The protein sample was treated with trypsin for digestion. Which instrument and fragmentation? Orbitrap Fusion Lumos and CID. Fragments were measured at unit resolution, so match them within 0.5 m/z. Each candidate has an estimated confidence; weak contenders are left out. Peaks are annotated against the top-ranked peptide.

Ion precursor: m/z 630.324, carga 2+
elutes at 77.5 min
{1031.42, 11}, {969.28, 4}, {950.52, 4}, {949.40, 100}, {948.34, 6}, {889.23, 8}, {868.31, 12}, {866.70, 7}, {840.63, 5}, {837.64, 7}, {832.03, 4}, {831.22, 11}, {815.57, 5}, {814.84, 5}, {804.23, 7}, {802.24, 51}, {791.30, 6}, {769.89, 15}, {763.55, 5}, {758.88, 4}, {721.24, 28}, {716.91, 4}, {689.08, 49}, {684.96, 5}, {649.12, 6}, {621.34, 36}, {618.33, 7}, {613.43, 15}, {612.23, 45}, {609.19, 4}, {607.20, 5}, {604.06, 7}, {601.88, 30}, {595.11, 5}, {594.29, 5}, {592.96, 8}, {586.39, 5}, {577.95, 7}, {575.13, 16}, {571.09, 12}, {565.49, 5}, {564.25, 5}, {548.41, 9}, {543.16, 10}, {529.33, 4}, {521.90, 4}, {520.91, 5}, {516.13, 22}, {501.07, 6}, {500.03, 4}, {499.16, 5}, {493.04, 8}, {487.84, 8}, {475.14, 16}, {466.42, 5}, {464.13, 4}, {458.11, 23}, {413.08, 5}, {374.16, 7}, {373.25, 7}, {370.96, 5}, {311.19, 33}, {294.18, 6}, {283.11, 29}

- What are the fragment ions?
  * 373.25 = y3
* 487.84 = y4
* 575.13 = y5
* 689.08 = y6
* 802.24 = y7
* 949.40 = y8
* 475.14 = y8^2
* 311.19 = b2
* 458.11 = b3
* 571.09 = b4
* 969.28 = b8-NH3
* 283.11 = a2
* 543.16 = a4
* 621.34 = p-H2O^2
* 950.52 = y8 M+1

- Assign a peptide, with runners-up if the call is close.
  YFFLNSDVVR (99%)